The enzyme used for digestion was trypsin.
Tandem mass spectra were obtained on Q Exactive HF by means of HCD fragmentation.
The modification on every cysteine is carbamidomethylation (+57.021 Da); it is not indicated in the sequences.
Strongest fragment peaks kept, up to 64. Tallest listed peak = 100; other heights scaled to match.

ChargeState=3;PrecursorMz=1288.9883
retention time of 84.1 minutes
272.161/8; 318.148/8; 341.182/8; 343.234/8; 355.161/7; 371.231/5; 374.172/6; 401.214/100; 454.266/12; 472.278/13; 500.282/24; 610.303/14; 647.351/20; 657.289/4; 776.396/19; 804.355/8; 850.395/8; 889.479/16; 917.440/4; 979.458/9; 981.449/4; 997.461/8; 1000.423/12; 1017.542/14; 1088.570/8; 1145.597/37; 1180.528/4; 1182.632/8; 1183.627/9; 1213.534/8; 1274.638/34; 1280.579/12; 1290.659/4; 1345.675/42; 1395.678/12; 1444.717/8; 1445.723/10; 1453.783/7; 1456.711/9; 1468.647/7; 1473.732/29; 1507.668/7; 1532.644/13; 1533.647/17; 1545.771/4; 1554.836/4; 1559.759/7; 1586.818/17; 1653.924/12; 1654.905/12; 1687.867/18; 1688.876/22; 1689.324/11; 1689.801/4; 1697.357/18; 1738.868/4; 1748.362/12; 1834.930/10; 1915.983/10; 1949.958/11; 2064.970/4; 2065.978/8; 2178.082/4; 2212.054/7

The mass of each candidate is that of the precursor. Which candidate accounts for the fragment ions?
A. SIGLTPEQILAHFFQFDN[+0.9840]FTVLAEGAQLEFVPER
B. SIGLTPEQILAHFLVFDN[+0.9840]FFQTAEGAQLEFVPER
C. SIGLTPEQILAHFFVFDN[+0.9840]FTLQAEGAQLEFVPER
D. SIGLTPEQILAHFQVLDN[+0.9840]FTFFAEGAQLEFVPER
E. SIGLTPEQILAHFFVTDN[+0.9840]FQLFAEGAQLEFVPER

C (SIGLTPEQILAHFFVFDN[+0.9840]FTLQAEGAQLEFVPER).

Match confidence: firm
Assignments:
mz,ion
272.161,int(GLT)
343.234,a4
355.161,int(PEQ)
371.231,b4
401.214,y3
454.266,b5-H2O
472.278,b5
500.282,y4
647.351,y5
776.396,y6
889.479,y7
1017.542,y8
1088.570,y9
1145.597,y10
1274.638,y11
1345.675,y12
1456.711,y13-NH3
1473.732,y13
1554.836,b14
1586.818,y14
1687.867,y15
1688.876,y15 13C
1697.357,y29 2+
1738.868,y30-H2O 2+
1834.930,y16
1915.983,b17
1949.958,y17
2064.970,y18
2065.978,y18 13C
2178.082,b19
2212.054,y19